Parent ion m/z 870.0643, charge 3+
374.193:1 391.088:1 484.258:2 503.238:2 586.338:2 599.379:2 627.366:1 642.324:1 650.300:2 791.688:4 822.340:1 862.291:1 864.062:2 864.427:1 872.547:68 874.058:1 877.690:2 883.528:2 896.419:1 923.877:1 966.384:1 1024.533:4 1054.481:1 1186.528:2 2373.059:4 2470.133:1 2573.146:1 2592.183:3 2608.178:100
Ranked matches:
1. HVHEFGDNTAGC[+57.0215]TSAGPHFNPLSR - good
Mods: carbamidomethylation on C12
Formula: C111H162N36O36S
Explained intensity: 55%
Source protein: Superoxide dismutase [Cu-Zn] (SOD1, P00441)
Position in protein: 47-70
Protein's organism: Homo sapiens
Observed mass: 2607.171 Da
Cleavage: one end was not made by the enzyme
Residues the ladder does not order: H1-V2, G6-D7, N8-C12, T13-A15, P17-F19, N20-R24
Peak assignments: b3 374.193, y8²⁺ 484.258, b4 503.238, y5 586.338, y12²⁺ 642.324, b5 650.300, b7 822.340, precursor-H2O³⁺ 864.062, y9 1024.533, y22²⁺ 1186.528, precursor 2608.178

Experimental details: The analysed material came from Homo sapiens. Digestion enzyme: trypsin. The instrument in this experiment was timsTOF Pro. Fragment peaks have been charge-reduced to 1+ wherever their charge could be determined.